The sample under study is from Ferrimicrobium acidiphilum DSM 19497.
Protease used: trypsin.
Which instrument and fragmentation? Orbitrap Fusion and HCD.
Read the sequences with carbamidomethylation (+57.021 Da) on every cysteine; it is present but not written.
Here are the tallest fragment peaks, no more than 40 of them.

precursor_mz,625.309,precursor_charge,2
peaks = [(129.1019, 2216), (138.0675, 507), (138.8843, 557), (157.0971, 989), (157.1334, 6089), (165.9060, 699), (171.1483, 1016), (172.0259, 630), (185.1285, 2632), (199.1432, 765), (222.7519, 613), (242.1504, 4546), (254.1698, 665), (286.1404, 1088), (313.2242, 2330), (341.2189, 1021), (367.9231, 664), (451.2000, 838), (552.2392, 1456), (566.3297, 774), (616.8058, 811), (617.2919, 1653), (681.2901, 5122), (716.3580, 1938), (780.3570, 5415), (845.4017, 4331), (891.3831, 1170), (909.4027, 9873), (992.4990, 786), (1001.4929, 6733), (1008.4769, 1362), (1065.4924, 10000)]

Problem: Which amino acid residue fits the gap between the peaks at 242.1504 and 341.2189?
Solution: gap=99.0685; residue=valine (V); residue mass=99.0684

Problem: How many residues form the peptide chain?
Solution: A total of 11 residues.

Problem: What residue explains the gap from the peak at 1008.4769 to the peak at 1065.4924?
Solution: The spacing comes out at 57.0155. That corresponds to glycine (G), residue mass 57.0215.

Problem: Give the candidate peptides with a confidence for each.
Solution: AIGVEVETM[Oxidation]ER - very strong, 99%

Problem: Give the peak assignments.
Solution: 129.10: internal GV-CO, 157.10: internal GV, 157.13: a2, 185.13: b2, 242.15: b3, 286.14: internal GVE, 313.22: a4, 341.22: b4, 451.20: y3, 617.29: y5-CH4SO, 681.29: y5, 716.36: y6-CH4SO, 780.36: y6, 845.40: y7-CH4SO, 891.38: y7-H2O, 909.40: y7, 1001.49: y9-CH4SO, 1008.48: y8, 1065.49: y9